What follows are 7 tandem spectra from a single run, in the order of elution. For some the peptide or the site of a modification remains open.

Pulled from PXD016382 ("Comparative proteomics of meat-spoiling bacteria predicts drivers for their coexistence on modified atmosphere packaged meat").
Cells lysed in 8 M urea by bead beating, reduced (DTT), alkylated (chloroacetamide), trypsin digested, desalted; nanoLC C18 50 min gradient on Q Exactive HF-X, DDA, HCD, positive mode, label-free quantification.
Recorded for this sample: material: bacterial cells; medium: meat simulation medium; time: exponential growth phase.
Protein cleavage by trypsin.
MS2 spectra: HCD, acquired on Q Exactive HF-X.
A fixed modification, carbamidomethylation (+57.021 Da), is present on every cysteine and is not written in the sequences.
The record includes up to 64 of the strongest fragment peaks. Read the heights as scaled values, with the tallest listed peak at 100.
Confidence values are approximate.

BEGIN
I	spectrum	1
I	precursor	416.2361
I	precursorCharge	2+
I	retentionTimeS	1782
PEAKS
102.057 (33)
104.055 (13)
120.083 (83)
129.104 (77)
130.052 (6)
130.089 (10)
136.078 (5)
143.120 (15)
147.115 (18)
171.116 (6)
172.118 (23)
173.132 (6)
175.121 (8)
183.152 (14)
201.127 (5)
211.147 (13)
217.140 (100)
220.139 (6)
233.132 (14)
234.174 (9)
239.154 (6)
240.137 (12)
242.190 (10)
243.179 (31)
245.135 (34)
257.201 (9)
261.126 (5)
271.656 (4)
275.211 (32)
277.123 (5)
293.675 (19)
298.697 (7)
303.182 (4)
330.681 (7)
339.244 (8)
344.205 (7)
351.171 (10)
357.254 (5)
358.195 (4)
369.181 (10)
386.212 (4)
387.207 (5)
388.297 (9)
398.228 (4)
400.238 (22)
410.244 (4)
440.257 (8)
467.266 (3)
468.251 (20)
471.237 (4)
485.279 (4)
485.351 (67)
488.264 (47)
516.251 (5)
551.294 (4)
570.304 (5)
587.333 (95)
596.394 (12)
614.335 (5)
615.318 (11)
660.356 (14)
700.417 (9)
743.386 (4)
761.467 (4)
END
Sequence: MIVAGANR, highly likely
Ion assignments:
m/z 217.140: a2
m/z 587.333: y6
m/z 488.264: y5
m/z 245.135: b2
m/z 104.055: Imm-M
m/z 700.417: y7
m/z 175.121: y1
m/z 344.205: b3
m/z 570.304: y6-NH3
m/z 471.237: y5-NH3

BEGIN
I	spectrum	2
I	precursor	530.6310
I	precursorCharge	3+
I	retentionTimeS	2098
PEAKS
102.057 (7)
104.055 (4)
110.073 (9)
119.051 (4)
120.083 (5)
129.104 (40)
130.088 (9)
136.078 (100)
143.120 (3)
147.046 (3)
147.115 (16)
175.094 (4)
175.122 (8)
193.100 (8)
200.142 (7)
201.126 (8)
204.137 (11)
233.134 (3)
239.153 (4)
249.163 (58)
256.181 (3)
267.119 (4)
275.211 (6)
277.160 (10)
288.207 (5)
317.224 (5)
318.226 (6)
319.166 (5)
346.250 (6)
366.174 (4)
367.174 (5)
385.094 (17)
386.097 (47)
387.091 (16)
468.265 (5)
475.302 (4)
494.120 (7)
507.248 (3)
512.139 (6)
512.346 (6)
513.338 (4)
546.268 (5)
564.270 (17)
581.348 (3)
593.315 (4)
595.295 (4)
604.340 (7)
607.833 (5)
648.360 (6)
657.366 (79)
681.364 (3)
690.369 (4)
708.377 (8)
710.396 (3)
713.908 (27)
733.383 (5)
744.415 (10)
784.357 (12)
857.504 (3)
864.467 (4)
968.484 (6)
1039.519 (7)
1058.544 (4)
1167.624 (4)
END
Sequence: YIEIGLNEGAELIR, more likely than not
Ion assignments:
m/z 136.078: Imm-Y
m/z 657.366: y12^2
m/z 249.163: a2
m/z 713.908: y13^2
m/z 277.160: b2
m/z 175.122: y1
m/z 102.057: Imm-E
m/z 648.360: y12-H2O^2
m/z 288.207: y2

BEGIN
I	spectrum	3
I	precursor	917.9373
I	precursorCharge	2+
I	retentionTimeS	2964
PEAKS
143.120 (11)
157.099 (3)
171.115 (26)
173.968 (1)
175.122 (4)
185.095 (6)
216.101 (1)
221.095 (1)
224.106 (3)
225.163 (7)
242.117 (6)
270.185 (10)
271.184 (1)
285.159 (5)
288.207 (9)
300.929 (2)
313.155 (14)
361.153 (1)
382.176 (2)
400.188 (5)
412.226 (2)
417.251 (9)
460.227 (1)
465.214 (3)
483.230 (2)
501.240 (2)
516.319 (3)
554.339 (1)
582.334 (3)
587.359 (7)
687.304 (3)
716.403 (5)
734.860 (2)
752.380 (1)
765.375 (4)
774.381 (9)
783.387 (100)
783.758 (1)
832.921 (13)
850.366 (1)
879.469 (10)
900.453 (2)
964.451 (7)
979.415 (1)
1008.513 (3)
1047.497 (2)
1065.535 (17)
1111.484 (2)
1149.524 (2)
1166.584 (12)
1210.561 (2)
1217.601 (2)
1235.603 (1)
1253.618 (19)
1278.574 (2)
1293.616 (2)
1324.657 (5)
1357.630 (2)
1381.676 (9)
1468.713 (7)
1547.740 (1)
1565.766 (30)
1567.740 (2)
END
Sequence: GYASVFVM(ox)PDTM(ox)SIER, highly likely
Ion assignments:
m/z 417.251: y3
m/z 964.451: y8
m/z 175.122: y1
m/z 1111.484: y9
m/z 1047.497: y9-CH4SO
m/z 900.453: y8-CH4SO
m/z 1357.630: y11
m/z 1210.561: y10
m/z 221.095: b2
m/z 460.227: b5-H2O
m/z 361.153: b4-H2O
m/z 850.366: y7-NH3
Probably mixed in: GIVPSGASTGEYEAVELR (2+, m/z 917.98): b2 171.115, b3 270.185, y2 288.207, y4 516.319, b7 582.334, y5 587.359, y6 716.403, y7 879.469, y8 1008.513, y9 1065.535, y10 1166.584, y11 1253.618, y12 1324.657, y13 1381.676, y14 1468.713, b16 1547.740, y15 1565.766

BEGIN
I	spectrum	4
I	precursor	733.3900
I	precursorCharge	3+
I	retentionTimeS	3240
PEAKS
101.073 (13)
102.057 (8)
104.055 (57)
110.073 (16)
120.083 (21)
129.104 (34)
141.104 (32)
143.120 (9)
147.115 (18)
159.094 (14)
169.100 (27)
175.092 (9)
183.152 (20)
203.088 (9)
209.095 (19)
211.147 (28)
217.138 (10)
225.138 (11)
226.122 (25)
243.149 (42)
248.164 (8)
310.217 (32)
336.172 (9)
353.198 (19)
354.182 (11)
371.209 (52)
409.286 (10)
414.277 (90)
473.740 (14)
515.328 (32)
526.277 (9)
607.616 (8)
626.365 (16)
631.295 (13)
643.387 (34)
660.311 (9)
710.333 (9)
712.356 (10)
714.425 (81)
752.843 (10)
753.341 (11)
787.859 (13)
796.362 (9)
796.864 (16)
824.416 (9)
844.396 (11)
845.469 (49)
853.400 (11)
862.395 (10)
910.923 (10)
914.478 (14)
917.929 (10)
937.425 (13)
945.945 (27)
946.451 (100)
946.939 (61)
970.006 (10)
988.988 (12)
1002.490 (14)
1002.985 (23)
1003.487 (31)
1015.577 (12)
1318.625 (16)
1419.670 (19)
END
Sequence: NKQPIVVTGWEPHWMFTK, almost certain
Ion assignments:
m/z 104.055: Imm-M
m/z 371.209: b3
m/z 243.149: b2
m/z 129.104: y1-H2O
m/z 310.217: int. PIV
m/z 226.122: b2-NH3
m/z 120.083: Imm-F
m/z 353.198: b3-H2O
m/z 1419.670: y11
m/z 147.115: y1
m/z 1318.625: y10
m/z 110.073: Imm-H
m/z 914.478: y15^2
m/z 159.094: Imm-W
m/z 473.740: y7^2
m/z 101.073: Imm-Q
m/z 225.138: b2-H2O
m/z 354.182: b3-NH3
m/z 712.356: y5
m/z 409.286: int. PIVV
m/z 526.277: y4
m/z 710.333: y11^2
m/z 102.057: Imm-E
m/z 248.164: y2

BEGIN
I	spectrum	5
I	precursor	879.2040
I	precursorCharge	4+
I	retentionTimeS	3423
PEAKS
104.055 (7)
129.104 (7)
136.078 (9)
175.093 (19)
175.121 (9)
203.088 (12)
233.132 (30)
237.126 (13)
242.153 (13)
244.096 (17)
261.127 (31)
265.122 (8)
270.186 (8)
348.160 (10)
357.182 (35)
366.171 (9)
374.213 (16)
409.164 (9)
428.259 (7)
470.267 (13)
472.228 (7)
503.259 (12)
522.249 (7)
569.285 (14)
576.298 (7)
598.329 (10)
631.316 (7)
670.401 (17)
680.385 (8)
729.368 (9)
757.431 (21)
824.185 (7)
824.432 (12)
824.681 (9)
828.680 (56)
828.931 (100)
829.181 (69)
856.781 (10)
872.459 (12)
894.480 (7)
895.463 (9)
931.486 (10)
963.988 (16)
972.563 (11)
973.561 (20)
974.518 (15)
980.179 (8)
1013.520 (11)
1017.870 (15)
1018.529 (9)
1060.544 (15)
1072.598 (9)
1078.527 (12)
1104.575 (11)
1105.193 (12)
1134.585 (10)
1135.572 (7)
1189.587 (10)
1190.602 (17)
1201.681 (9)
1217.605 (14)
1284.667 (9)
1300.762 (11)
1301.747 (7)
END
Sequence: MAPYLEQLSNVEIVHTEEKIESTDSPVEAVR, highly likely
Ion assignments:
m/z 828.931: y29^4 13C
m/z 829.181: y29^4 13C2
m/z 828.680: y29^4
m/z 757.431: y7
m/z 175.093: a2
m/z 670.401: y6
m/z 374.213: int. PYL
m/z 963.988: y17^2
m/z 1060.544: y10
m/z 1017.870: y27^3
m/z 503.259: int. PYLE
m/z 872.459: y8
m/z 203.088: b2
m/z 1104.575: y29^3
m/z 1013.520: y18^2
m/z 1134.585: y20^2
m/z 856.781: y23^3
m/z 1189.587: y11
m/z 175.121: y1
m/z 1284.667: y23^2
m/z 895.463: y16^2
m/z 136.078: Imm-Y
m/z 980.179: y26^3
m/z 576.298: b5
m/z 894.480: y24^3
m/z 104.055: Imm-M
m/z 631.316: int. PYLEQ

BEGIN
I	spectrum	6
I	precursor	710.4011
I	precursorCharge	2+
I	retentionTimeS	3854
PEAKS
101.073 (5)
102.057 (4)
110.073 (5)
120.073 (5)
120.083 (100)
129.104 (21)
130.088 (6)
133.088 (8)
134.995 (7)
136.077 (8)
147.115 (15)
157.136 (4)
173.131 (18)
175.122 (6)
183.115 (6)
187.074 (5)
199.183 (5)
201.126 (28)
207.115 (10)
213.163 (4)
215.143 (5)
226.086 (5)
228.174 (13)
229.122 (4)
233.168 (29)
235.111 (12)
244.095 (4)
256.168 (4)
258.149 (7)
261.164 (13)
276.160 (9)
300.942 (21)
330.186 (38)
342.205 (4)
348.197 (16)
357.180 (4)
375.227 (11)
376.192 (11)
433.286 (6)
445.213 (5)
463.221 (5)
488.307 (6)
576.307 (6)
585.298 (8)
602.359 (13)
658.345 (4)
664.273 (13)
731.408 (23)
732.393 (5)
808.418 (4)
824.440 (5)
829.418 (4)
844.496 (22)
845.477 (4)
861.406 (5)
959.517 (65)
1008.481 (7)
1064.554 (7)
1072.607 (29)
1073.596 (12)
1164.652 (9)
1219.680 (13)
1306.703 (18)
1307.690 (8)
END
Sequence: ISFLDIENLVEK, almost certain
Ion assignments:
m/z 120.083: Imm-F
m/z 959.517: y8
m/z 330.186: b3-H2O
m/z 1072.607: y9
m/z 233.168: int. FL-CO
m/z 201.126: b2
m/z 731.408: y6
m/z 844.496: y7
m/z 129.104: y1-H2O
m/z 173.131: a2
m/z 1306.703: y11
m/z 348.197: b3
m/z 147.115: y1
m/z 1219.680: y10
m/z 261.164: int. FL
m/z 602.359: y5
m/z 235.111: int. SF
m/z 375.227: y3
m/z 376.192: int. FLD
m/z 207.115: int. SF-CO
m/z 276.160: y2
m/z 258.149: y2-H2O
m/z 183.115: b2-H2O
m/z 576.307: b5
m/z 130.088: y1-NH3
m/z 488.307: y4
m/z 226.086: int. EN-H2O
m/z 244.095: int. EN
m/z 213.163: int. LV
m/z 357.180: int. IEN
m/z 342.205: int. LDI
m/z 229.122: int. LD
m/z 102.057: Imm-E

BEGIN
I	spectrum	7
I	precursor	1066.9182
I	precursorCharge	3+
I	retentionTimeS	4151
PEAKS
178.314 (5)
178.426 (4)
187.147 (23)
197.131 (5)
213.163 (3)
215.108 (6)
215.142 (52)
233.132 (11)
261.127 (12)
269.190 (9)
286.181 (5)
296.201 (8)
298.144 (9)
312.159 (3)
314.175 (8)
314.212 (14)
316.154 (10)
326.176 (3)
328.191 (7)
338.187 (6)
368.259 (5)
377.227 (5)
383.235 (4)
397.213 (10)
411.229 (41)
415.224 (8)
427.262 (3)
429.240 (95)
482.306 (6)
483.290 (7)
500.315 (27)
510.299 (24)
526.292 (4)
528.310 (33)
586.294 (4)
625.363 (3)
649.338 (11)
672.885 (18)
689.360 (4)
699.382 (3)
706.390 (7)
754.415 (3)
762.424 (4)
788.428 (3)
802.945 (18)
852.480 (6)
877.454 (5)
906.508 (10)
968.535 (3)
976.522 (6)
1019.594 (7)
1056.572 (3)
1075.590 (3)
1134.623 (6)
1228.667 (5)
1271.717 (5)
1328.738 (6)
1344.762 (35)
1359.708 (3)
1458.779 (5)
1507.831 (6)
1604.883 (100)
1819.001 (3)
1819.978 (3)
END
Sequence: VDKVSDLEAVLSEALATEGPVVVDIPVDYR, highly likely
Ion assignments:
m/z 649.338: y5
m/z 338.187: y2
m/z 976.522: y8
m/z 215.108: b2
m/z 1328.738: y12
m/z 1271.717: y11
m/z 877.454: y7
m/z 762.424: y6
m/z 1075.590: y9
m/z 1056.572: b10
m/z 326.176: b3-NH3
Probably mixed in: TLVDVPYPLDISISEIMVK (2+, m/z 1066.60): b2 215.142, b3 314.212, y3 377.227, b4 429.240, b5 528.310, b6 625.363, y6 706.390, b7 788.428, y8 906.508, y9 1019.594, y10 1134.623, y12 1344.762, y13 1507.831, y14 1604.883